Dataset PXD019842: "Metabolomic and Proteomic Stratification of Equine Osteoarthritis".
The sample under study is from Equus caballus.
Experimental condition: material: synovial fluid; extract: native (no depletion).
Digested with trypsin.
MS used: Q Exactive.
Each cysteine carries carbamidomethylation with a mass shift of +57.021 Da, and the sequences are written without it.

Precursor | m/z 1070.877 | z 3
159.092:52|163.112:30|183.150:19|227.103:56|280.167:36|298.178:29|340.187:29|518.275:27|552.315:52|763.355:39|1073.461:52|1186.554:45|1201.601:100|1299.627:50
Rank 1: DSLSSHNQFGILPLSWNIPELVNMGQWK
How sure: 60%
Also possible: none close
Neutral mass: 3209.609 Da
Annotated peaks:
159.092:52 immonium W|163.112:30 n/a|183.150:19 n/a|227.103:56 internal PE|280.167:36 internal PLS-18|298.178:29 internal PLS|340.187:29 internal IPE|518.275:27 y4|552.315:52 n/a|763.355:39 y6|1073.461:52 b10|1186.554:45 b11|1201.601:100 y10|1299.627:50 b12